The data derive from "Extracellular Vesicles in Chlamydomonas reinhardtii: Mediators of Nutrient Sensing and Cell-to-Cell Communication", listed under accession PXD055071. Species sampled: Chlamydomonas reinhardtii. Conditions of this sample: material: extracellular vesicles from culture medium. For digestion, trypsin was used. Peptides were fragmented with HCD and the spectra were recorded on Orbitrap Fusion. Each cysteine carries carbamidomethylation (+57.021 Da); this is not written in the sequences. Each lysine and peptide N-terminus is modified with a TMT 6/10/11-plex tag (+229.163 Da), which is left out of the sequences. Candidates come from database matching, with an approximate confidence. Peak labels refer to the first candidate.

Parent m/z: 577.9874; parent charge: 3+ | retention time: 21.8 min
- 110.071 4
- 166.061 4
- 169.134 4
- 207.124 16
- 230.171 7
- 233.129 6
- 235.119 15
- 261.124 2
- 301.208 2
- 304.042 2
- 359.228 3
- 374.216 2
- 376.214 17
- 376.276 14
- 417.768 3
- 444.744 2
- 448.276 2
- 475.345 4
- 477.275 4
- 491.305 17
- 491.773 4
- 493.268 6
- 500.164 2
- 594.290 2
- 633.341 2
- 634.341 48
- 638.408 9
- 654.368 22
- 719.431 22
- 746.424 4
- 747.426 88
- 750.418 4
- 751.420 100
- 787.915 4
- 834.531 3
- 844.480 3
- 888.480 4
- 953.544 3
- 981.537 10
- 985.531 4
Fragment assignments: y1+ (376.276) | y2+ (491.305) | y3+ (654.368) | y4+ (751.420) | y4++ (376.214) | y5+ (888.480) | y5++ (444.744) | y6+ (985.531) | y6++ (493.268) | b1+ (301.208) | b2+ (448.276) | b4+ (634.341) | b5+ (747.426) | b6+ (844.480) | b7+ (981.537) | a5+ (719.431) | a7+ (953.544) | internal PH-CO (207.124) | internal PY-CO (233.129) | internal PH (235.119) | internal PY (261.124) | Imm-H (110.071) | intact tag (230.171)
Suggested sequence: AFEGIPHPYDK
Certainty: almost certain
Formula: C76[13C]8H124N16[15N]2O21
Share of listed intensity explained: 87%
Source protein: 60S ribosomal protein L13a (CHLRE_12g532550v5, A0A2K3D4X3)
Protein's organism: Chlamydomonas reinhardtii
Stretches of unproven order: E3-G4